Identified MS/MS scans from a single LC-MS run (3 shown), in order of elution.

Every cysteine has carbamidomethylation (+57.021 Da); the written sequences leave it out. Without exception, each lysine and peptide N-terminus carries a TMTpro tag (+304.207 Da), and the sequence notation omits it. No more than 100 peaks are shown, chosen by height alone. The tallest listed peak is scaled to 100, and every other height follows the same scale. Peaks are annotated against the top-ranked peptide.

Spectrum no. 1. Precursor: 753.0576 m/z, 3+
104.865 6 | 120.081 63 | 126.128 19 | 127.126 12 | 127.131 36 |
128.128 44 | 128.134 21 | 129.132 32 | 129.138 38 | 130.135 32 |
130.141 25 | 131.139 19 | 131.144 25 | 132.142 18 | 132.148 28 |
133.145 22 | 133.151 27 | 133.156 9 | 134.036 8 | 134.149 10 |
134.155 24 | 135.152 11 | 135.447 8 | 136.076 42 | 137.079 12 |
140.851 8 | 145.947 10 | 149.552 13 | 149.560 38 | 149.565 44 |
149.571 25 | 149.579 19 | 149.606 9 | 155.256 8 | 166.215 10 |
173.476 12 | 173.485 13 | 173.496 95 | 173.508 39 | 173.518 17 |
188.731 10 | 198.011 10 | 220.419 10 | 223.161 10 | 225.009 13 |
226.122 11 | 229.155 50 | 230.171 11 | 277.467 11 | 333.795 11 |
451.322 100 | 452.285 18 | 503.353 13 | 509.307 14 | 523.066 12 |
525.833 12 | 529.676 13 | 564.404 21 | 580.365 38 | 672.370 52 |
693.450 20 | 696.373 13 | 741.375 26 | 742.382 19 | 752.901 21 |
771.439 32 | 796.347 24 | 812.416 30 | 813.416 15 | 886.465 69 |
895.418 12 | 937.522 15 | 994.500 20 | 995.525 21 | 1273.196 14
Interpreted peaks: 451.322 -> y1; 580.365 -> y2; 693.450 -> y3; 937.522 -> y5; 452.285 -> b1; 509.307 -> b2; 672.370 -> b3; 771.439 -> b4; 886.465 -> b5; 120.081 -> imm F; 136.076 -> imm Y; 126.128 -> tag reporter; 127.126 -> tag reporter; 127.131 -> tag reporter; 128.128 -> tag reporter; 128.134 -> tag reporter; 129.132 -> tag reporter; 129.138 -> tag reporter; 130.135 -> tag reporter; 130.141 -> tag reporter; 131.139 -> tag reporter; 131.144 -> tag reporter; 132.142 -> tag reporter; 132.148 -> tag reporter; 133.145 -> tag reporter; 133.151 -> tag reporter; 133.156 -> tag reporter; 134.149 -> tag reporter; 134.155 -> tag reporter; 135.152 -> tag reporter; 137.079 -> imm Y iso1
Suggested sequence: FGYVDFESAEDLEK
Probability: 99%
Alternatives: none in contention
Calculated monoisotopic mass: 2256.1447 Da
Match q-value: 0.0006

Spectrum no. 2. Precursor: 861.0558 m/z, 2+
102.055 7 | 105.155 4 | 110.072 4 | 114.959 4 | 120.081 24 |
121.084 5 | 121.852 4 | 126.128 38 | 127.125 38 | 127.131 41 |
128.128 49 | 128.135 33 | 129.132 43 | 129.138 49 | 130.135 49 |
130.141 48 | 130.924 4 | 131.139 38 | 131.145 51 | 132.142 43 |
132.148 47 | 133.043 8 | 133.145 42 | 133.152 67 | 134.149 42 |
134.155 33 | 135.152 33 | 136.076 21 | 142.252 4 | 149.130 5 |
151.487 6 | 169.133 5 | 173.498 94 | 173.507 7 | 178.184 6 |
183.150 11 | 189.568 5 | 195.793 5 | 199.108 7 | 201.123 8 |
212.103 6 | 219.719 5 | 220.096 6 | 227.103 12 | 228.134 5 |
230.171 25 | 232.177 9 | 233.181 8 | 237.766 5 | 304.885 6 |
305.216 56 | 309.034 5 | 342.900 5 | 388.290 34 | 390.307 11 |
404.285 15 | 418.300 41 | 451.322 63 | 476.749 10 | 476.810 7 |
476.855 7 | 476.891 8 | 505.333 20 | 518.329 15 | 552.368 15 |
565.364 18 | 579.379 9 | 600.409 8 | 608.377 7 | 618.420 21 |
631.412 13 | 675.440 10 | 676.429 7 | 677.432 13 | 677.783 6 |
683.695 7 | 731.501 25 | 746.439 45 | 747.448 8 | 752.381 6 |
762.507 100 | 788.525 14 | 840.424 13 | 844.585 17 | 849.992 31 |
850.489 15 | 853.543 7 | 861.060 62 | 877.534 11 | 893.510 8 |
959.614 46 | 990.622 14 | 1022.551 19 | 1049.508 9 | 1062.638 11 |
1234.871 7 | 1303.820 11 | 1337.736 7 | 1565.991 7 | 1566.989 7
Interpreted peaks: 451.322 -> y1; 552.368 -> y2; 762.507 -> y4; 877.534 -> y5; 990.622 -> y6; 1303.820 -> y9; 418.300 -> b1; 505.333 -> b2; 618.420 -> b3; 731.501 -> b4; 844.585 -> b5; 959.614 -> b6; 600.409 -> b3-18; 390.307 -> a1; 861.060 -> prec^2; 305.216 -> intact tag; 126.128 -> tag reporter; 127.125 -> tag reporter; 127.131 -> tag reporter; 128.128 -> tag reporter; 128.135 -> tag reporter; 129.132 -> tag reporter; 129.138 -> tag reporter; 130.135 -> tag reporter; 130.141 -> tag reporter; 131.139 -> tag reporter; 131.145 -> tag reporter; 132.142 -> tag reporter; 132.148 -> tag reporter; 133.145 -> tag reporter; 133.152 -> tag reporter; 134.149 -> tag reporter; 134.155 -> tag reporter; 135.152 -> tag reporter
Suggested sequence: ISIILDPLTK
Probability: 99%
Alternatives: none in contention
Calculated monoisotopic mass: 1720.0996 Da
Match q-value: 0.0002

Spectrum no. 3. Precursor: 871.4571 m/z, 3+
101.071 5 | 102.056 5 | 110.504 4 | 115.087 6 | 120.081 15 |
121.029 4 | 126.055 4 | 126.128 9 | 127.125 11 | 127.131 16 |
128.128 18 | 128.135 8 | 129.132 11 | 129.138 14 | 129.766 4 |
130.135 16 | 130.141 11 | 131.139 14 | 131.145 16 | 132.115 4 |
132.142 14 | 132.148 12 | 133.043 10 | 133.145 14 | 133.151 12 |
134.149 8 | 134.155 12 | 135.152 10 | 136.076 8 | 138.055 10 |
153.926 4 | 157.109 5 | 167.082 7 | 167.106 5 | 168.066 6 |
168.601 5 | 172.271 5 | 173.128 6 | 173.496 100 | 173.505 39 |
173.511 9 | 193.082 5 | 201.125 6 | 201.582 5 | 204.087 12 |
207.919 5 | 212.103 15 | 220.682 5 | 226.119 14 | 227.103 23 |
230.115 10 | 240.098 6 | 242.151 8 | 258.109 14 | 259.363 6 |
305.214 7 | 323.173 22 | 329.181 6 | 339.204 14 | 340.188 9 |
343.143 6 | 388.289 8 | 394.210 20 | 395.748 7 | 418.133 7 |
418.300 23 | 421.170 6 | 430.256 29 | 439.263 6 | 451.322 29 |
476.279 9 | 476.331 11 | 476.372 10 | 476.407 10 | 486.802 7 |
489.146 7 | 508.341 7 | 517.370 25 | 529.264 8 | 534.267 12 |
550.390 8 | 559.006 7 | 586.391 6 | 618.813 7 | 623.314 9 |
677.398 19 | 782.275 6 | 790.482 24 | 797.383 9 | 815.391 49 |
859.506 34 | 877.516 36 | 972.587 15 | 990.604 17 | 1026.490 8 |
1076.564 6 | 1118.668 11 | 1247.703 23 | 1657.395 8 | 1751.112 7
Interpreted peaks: 193.082 -> y2; 815.391 -> y9; 1026.490 -> y11; 418.300 -> b1; 517.370 -> b2; 677.398 -> b3; 790.482 -> b4; 877.516 -> b5; 990.604 -> b6; 1118.668 -> b7; 1247.703 -> b8; 797.383 -> y9-18; 859.506 -> b5-18; 972.587 -> b6-18; 212.103 -> internal ASA-18; 230.115 -> internal ASA; 323.173 -> internal PPQ; 329.181 -> internal SLQ; 340.188 -> internal PEL; 394.210 -> internal PPQA; 534.267 -> internal PNPPQ; 101.071 -> imm Q; 102.056 -> imm E; 133.043 -> imm C(cam); 305.214 -> intact tag; 126.128 -> tag reporter; 127.125 -> tag reporter; 127.131 -> tag reporter; 128.128 -> tag reporter; 128.135 -> tag reporter; 129.132 -> tag reporter; 129.138 -> tag reporter; 130.135 -> tag reporter; 130.141 -> tag reporter; 131.139 -> tag reporter; 131.145 -> tag reporter; 132.142 -> tag reporter; 132.148 -> tag reporter; 133.145 -> tag reporter; 133.151 -> tag reporter; 134.149 -> tag reporter; 134.155 -> tag reporter; 135.152 -> tag reporter
Suggested sequence: LVCLSLQEPELPNPPQASAASS
Probability: 99%
Alternatives: none in contention
Calculated monoisotopic mass: 2611.3488 Da
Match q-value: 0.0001

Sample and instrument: The analysed material came from Mus musculus. Cells lysed in 2% SDS/TCEP buffer with protease and phosphatase inhibitors, boiled, clarified; protein digested and analysed by LC-MS/MS on an Orbitrap Fusion, likely isobaric-labelled multiplexes with peptide fractions. Protease for the digest: trypsin. MS2 spectra: HCD, acquired on Orbitrap Fusion.